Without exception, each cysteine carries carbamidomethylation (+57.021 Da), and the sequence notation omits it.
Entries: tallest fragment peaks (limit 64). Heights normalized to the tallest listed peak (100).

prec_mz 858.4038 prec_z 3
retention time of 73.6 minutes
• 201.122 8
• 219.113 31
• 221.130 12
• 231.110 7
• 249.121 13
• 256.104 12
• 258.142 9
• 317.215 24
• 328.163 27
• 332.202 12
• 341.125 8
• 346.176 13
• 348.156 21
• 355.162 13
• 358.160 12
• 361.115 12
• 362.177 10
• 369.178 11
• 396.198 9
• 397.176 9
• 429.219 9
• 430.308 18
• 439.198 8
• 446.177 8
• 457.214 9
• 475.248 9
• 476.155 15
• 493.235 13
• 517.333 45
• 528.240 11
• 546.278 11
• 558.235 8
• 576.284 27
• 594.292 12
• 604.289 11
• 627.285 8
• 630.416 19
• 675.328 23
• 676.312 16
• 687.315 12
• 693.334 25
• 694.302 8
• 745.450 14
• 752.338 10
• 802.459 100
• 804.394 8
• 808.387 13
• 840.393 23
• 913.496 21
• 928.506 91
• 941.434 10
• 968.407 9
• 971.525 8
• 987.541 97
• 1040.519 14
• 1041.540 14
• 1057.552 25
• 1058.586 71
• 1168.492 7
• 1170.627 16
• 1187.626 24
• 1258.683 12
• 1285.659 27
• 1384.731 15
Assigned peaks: 201.12 is int(TV), 219.11 is b2, 258.14 is int(SIG), 317.22 is y3, 346.18 is int(PTF), 348.16 is b3, 430.31 is y4, 517.33 is y5, 528.24 is b5-H2O, 594.29 is int(PTFFT), 630.42 is y6, 693.33 is b6, 745.45 is y7, 802.46 is y8, 808.39 is y16-NH3^2, 840.39 is b7, 913.50 is y9-NH3, 941.43 is b8, 987.54 is y10, 1040.52 is b9, 1041.54 is y11-NH3, 1058.59 is y11, 1187.63 is y12, 1258.68 is y13
Proposed peptide: AFEPTFFTVDCAEAGQGDISIGIK (90%)
Theoretical neutral mass: 2572.2156 Da
Precursor mass error: -10.1 ppm
Share of listed intensity explained: 53%
Cleavages seen: 16 of 23
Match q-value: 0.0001
Source protein: Filamin A (flna, A0A8C7P4Z3)
Organism: Oncorhynchus mykiss
Observed mass: 2572.190 Da

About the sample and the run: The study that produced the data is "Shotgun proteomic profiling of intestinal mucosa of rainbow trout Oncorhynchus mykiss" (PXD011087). Source organism: Oncorhynchus mykiss. Recorded for this sample: material: posterior intestinal mucosa; treatment: mock exposure (sterile tryptic soya broth); time: 3 days post exposure; extract: FASP tryptic digest. Proteins were subjected to digestion with trypsin. These spectra were measured on TripleTOF 5600.